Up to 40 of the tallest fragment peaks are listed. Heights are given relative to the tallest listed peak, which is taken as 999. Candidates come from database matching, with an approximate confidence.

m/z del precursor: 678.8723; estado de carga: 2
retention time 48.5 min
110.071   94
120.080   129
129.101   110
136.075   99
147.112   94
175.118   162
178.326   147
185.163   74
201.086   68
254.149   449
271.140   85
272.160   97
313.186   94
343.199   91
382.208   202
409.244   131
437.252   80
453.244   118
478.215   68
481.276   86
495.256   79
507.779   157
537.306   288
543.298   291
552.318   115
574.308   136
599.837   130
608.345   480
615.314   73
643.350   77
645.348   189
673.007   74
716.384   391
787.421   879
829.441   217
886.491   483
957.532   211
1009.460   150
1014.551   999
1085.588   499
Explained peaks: 175.118 y1 +R, 437.252 y3 +YV, 574.308 y4 +H, 645.348 y5 +A, 716.384 y6 +A, 787.421 y7 +A, 886.491 y8 +V, 957.532 y9 +A, 1014.551 y10 +G, 507.779 y10^2+, 1085.588 y11 +A, 543.298 y11^2+, 599.837 y12^2+ +I, 643.350 y13^2+ +S, 272.160 b3 +ASI, 343.199 b4 +A, 254.149 b3-H2O, 382.208 b5-H2O, 453.244 b6-H2O, 552.318 b7-H2O, 313.186 IAGA internal, 110.071 immonium H, 136.075 immonium Y
Peptide call: ASIAGAVAAAHYVR, 0.99
Monoisotopic mass: 1355.7310 Da | Error: -0.7 ppm | Backbone bonds with an ion: 12 of 13 | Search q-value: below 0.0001 | Precursor neutral mass: 1355.730 Da | Specificity: one end was not made by the enzyme

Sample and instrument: Species in the dataset: Yarrowia lipolytica and Rhodotorula toruloides. The sample: strain: IFO0880; material: cells; method: label-free data-dependent acquisition, Orbitrap Fusion Lumos. Digest: trypsin. For these spectra the fragmentation method was HCD.